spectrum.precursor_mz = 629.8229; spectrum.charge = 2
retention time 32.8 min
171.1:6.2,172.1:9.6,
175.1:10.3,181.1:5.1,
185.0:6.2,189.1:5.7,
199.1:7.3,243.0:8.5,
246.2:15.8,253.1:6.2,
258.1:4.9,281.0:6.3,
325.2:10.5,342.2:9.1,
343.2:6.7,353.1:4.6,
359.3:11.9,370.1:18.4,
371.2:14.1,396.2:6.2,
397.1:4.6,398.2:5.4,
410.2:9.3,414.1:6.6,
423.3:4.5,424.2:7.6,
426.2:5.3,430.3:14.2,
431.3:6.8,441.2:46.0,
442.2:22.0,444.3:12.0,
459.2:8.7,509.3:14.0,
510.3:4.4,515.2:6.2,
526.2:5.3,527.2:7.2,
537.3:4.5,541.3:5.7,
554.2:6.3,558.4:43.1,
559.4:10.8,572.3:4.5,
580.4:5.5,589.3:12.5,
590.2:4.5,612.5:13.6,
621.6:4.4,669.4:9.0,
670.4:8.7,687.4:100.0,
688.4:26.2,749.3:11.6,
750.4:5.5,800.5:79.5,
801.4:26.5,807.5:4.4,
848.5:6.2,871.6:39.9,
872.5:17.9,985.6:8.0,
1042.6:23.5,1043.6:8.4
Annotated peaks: 175.1 y(1); 189.1 a(2); 199.1 b(2)-H2O; 246.2 y(2) or a(3); 342.2 y(3)-NH3; 359.3 y(3); 370.1 b(4)-H2O; 430.3 y(4); 441.2 b(5)-H2O; 459.2 b(5); 541.3 y(5)-NH3; 554.2 b(6)-H2O; 558.4 y(5); 559.4 y(5) M+1; 572.3 b(6); 669.4 y(6)-H2O; 687.4 y(6); 688.4 y(6) M+1; 800.5 y(7); 801.4 y(7) M+1; 871.6 y(8); 872.5 y(8) M+1; 985.6 y(9); 1042.6 y(10); 1043.6 y(10) M+1
Call: ESGNALEQALAR
Chance of being right: 99%
PTMs: none; Elemental formula: C51H87N17O20; Calculated monoisotopic mass: 1257.6313 Da; Bonds covered: 9 of 11; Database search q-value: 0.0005; Observed mass: 1257.631 Da; Residues whose order the peaks leave open: E1-S2, L10-A11

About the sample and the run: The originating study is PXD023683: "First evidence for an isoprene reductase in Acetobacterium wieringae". Conditions of this sample: organism: enrichment culture (Acetobacterium wieringae and Comamonas sp.); material: cells; medium: H2/bicarbonate minimal medium; treatment: isoprene; time: 10 days. Protease used: trypsin. The fragmentation method was HCD, and the measurements were made on Orbitrap Fusion Lumos. The fragment scans are low resolution (about ±0.5 m/z).